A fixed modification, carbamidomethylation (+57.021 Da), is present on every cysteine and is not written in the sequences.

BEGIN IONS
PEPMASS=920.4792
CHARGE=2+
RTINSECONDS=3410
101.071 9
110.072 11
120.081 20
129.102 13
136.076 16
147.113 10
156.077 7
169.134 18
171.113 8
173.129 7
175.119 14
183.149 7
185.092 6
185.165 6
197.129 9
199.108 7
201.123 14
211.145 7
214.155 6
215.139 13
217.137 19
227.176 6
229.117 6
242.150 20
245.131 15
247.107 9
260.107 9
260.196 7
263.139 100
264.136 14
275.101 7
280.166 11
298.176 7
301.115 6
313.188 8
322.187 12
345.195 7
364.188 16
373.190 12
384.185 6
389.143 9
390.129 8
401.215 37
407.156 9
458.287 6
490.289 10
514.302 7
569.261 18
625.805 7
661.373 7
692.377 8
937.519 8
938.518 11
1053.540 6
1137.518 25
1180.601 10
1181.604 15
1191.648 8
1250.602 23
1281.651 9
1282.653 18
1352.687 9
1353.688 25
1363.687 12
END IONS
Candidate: LAHLQESNEDLLLTPF
Conf.: 0.90
Modified residues: none
Calculated mass: 1838.9414 Da
Share of listed intensity explained: 32%
Backbone bonds with an ion: 7 of 15
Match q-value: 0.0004
Protein: Large subunit GTPase 1 (LSG1, P53145)
Residues: 166-181
Organism: Saccharomyces cerevisiae
Specificity: one end was not made by the enzyme
Order not shown by the fragments: L1-H3, L4-E6, S7-D10, P15-F16
Annotation: 263.139 (y2 +PF), 364.188 (y3 +T), 322.187 (b3 +LAH), 692.377 (b6 +LQE), 1137.518 (b10), 569.261 (b10(2+)), 1250.602 (b11 +L), 625.805 (b11(2+)), 1363.687 (b12 +L), 101.071 (Q immonium), 110.072 (H immonium), 120.081 (F immonium)

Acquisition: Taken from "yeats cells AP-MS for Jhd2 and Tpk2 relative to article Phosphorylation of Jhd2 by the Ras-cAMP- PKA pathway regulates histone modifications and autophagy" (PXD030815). The origin of the sample is Saccharomyces cerevisiae. Sample details: material: affinity-purified protein complexes from cell lysate; medium: YPD rich medium; time: grown to OD600 1.0; extract: anti-FLAG or IgG bead affinity purification, on-bead trypsin digest. Digestion was done with trypsin. Acquisition details: instrument Q Exactive HF, fragmentation HCD.